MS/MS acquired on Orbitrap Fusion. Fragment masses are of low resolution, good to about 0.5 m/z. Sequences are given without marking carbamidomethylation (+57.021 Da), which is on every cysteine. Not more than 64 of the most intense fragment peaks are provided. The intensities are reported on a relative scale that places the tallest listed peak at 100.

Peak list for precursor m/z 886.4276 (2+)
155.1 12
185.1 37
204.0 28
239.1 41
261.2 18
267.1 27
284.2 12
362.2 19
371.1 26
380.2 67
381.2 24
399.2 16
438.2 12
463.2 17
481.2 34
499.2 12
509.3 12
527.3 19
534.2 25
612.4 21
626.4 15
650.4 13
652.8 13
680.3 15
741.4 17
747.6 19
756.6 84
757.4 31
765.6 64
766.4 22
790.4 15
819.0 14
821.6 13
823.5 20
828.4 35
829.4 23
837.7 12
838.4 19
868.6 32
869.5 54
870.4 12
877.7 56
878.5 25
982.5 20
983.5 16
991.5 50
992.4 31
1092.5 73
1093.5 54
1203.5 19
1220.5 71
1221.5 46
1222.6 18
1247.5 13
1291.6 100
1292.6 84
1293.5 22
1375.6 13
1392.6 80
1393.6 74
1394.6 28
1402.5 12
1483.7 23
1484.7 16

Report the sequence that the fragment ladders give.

The precursor ion at m/z 886.4276 carries charge 2+, so its neutral mass is 1770.841 Da.

Reading from the C-terminal end, the y series starts at water plus a proton (19.018):
y(n) 185.1: +166.1 = a gap, not read here
y(n) 371.1: +186.0 = perhaps W, or A + D, or E + G, or S + V (order unknown)
y(n) 499.2: +128.1 = K/Q
y(n) 612.4: +113.2 = L/I
y(n) 741.4: +129.0 = E
y(n) 828.4: +87.0 = S
y(n) 991.5: +163.1 = Y
y(n) 1092.5: +101.0 = T
y(n) 1220.5: +128.0 = K/Q
y(n) 1291.6: +71.1 = A
y(n) 1392.6: +101.0 = T
From: last y ion; to: whole peptide (MH+); difference: 379.2 = a gap, not read here

Here is the b series, read from the N-terminus and starting from a proton (1.007):
b(n) 380.2: +379.2 = a gap, not read here
b(n) 481.2: +101.0 = T
b(n) 680.3: +199.1 = perhaps A + K/Q (order unknown)

What the steps support is <gap 379.2>TA(K/Q)TYSEL(K/Q)<gap 186.0><gap 166.1>; they leave the rest open. Each L may be isoleucine.

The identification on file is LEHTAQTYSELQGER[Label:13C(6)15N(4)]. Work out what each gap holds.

379.2: LEH, 379.186 by calculation
186.0: GE, 186.064 by calculation
166.1: R[Label:13C(6)15N(4)], 166.109 by calculation
Its calculated mass is 1770.841 Da, and the precursor gives 1770.841.

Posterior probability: 99%
Peak annotations:
- 185.1: y1
- 362.2: b3-H2O
- 371.1: y3
- 380.2: b3
- 381.2: b3 iso1
- 463.2: b4-H2O
- 481.2: b4
- 499.2: y4
- 534.2: b5-H2O
- 612.4: y5
- 680.3: b6
- 741.4: y6
- 765.6: y13(2+)
- 828.4: y7
- 829.4: y7 iso1
- 877.7: precursor-H2O(2+)
- 991.5: y8
- 992.4: y8 iso1
- 1092.5: y9
- 1093.5: y9 iso1
- 1203.5: y10-NH3
- 1220.5: y10
- 1221.5: y10 iso1
- 1291.6: y11
- 1292.6: y11 iso1
- 1375.6: y12-NH3
- 1392.6: y12
- 1393.6: y12 iso1